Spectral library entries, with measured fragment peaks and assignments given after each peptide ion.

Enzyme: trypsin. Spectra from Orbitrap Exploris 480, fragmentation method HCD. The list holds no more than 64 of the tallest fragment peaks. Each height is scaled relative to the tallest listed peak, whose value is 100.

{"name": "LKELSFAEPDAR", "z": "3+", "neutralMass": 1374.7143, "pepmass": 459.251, "MZ": [102.055, 104.054, 110.072, 120.081, 129.067, 129.103, 130.087, 136.077, 143.119, 147.114, 157.098, 158.094, 169.062, 173.093, 175.120, 185.093, 186.088, 201.088, 207.113, 209.093, 213.089, 215.140, 221.129, 229.623, 242.189, 243.136, 246.157, 253.168, 272.176, 304.165, 312.156, 345.716, 361.185, 371.229, 372.228, 373.231, 377.199, 399.228, 415.725, 441.211, 441.734, 490.283, 504.280, 538.311, 569.276, 571.343, 587.279, 588.290, 615.315, 618.368, 619.327, 640.319, 658.319, 659.331, 669.355, 676.368, 695.300, 704.366, 718.415, 732.410, 733.402, 771.445, 789.450, 805.409], "ab": [45, 5, 7, 62, 5, 35, 6, 5, 5, 8, 6, 5, 9, 7, 21, 5, 21, 13, 6, 5, 5, 6, 6, 58, 5, 6, 100, 5, 4, 7, 6, 8, 22, 5, 4, 7, 7, 5, 13, 5, 5, 14, 4, 10, 11, 8, 26, 8, 5, 6, 21, 6, 25, 6, 6, 13, 5, 5, 16, 33, 18, 4, 19, 11], "ion": ["imm. E", "", "", "imm. F", "", "", "", "", "", "", "", "y1-NH3", "", "internal AE-CO", "y1", "internal PD-CO", "", "internal AE", "", "", "internal PD", "internal EL-CO", "", "y4(2+)", "b2", "internal EL", "y2", "", "", "", "", "", "y3", "b3", "", "", "", "", "", "y4-NH3", "", "", "", "", "y5-H2O", "b5", "y5", "", "", "", "", "", "y6", "", "", "", "", "", "b6", "", "", "b7-H2O", "b7", ""]}
How sure: 90%

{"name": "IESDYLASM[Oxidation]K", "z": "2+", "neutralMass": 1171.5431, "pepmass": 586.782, "MZ": [101.072, 102.056, 104.054, 110.073, 115.088, 129.103, 136.076, 143.083, 147.114, 159.094, 167.119, 175.120, 185.129, 195.114, 199.182, 215.141, 217.681, 243.136, 244.134, 256.166, 261.095, 264.681, 272.113, 364.015, 369.182, 381.183, 388.227, 402.287, 440.254, 452.219, 471.309, 530.238, 538.770, 540.262, 556.798, 559.308, 565.304, 569.299, 602.327, 627.294, 631.301, 640.366, 640.866, 664.370, 686.833, 695.345, 728.361, 730.420, 750.365, 751.892, 755.353, 761.376, 810.411, 866.427, 884.400, 930.422, 945.492, 977.437, 995.465, 1059.480, 1076.543], "ab": [20, 23, 28, 21, 21, 74, 24, 22, 22, 16, 45, 32, 18, 19, 13, 100, 13, 70, 14, 15, 16, 12, 16, 14, 16, 29, 15, 27, 19, 36, 12, 36, 14, 17, 51, 17, 23, 56, 22, 59, 17, 25, 62, 19, 15, 43, 19, 24, 15, 36, 56, 20, 19, 85, 55, 94, 19, 22, 25, 29, 19], "ion": ["", "imm. E", "imm. M", "", "", "y1-H2O", "imm. Y", "", "y1", "", "", "", "", "", "", "a2", "", "b2", "", "", "", "", "", "", "", "y3", "", "", "", "y4", "", "y9(2+)", "", "", "", "", "y5", "", "", "", "", "", "", "y6-CH4SO", "", "", "y6", "", "", "", "", "", "", "y8-CH4SO", "", "y8", "", "", "", "y9", ""]}
How sure: 99%